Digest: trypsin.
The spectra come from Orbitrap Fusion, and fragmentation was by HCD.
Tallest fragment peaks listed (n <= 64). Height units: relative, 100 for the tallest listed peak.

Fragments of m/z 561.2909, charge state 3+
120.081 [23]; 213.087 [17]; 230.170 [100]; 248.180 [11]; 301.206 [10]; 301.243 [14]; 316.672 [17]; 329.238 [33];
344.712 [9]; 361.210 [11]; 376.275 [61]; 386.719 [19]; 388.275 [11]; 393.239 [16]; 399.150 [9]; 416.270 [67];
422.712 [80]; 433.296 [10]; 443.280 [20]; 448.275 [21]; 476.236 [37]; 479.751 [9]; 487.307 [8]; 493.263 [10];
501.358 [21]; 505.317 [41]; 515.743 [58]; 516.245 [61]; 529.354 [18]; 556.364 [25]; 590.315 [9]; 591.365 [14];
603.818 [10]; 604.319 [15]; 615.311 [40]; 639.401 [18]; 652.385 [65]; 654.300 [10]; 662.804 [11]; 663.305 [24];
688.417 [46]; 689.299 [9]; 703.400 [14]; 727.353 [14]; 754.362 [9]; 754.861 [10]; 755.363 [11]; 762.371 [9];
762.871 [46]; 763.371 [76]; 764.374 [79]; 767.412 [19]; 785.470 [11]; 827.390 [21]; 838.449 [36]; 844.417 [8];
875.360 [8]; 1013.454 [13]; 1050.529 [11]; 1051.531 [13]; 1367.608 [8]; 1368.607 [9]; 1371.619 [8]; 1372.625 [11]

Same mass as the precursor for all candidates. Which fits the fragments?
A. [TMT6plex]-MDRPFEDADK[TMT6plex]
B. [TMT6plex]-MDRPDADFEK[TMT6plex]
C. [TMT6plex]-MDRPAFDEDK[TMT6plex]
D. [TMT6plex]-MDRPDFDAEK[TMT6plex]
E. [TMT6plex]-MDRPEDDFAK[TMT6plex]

B fits best. Matched b and y ions by option: 6 for A, 13 for B, 6 for C, 10 for D and 6 for E.

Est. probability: 0.99
Fragment matches: imm(F) at 120.081; cleaved tag at 230.170; b3²⁺ at 316.672; b1 at 361.210; y1 at 376.275; int(PDAD) at 399.150; b5²⁺ at 422.712; b2 at 476.236; y2-H2O at 487.307; y2 at 505.317; b7²⁺ at 515.743; b7²⁺+i at 516.245; y8²⁺ at 603.818; b3-NH3 at 615.311; y3 at 652.385; y4 at 767.412; b5-NH3 at 827.390; y5 at 838.449; b5 at 844.417; b7-NH3 at 1013.454; y7 at 1050.529; y7+i at 1051.531